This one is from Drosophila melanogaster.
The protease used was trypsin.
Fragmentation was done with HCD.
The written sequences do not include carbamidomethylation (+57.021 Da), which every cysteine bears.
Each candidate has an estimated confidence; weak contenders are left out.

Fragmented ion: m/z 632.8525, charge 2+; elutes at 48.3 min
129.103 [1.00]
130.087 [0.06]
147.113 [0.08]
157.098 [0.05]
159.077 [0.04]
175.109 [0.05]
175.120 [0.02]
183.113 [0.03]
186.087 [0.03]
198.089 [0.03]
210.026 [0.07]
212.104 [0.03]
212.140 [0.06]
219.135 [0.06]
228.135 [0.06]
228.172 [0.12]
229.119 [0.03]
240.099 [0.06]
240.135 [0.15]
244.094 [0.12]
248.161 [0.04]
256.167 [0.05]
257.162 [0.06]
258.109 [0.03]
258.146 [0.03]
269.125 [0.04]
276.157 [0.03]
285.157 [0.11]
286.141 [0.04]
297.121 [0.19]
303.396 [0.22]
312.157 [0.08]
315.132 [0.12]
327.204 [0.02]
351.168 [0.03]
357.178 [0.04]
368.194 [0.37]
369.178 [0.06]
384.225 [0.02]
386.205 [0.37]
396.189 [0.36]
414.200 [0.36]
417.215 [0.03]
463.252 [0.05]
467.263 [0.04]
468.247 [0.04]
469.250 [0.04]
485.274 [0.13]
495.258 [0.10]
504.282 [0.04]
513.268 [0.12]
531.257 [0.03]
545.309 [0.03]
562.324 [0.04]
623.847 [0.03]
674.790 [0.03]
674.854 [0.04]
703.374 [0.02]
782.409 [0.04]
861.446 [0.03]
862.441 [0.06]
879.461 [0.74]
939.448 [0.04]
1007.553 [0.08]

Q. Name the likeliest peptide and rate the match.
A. {"GTVKPGYVNTTK": "99%"}

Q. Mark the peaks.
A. y1+ = 147.113 | y2+ = 248.161 | y4+ = 463.252 | y5+ = 562.324 | y7+ = 782.409 | y8+ = 879.461 | y9+ = 1007.553 | y9++ = 504.282 | b2+ = 159.077 | b3+ = 258.146 | b7+ = 703.374 | y1-H2O+ = 129.103 | y1-NH3+ = 130.087 | y8-H2O+ = 861.446 | y8-NH3+ = 862.441 | b3-H2O+ = 240.135 | precursor-H2O++ = 623.847 | internal-PGYV = 417.215 | internal-PGYVN = 531.257

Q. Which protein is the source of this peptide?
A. Ubiquinone biosynthesis O-methyltransferase, mitochondrial (Coq3, Q9VIF3), residues 81 to 92.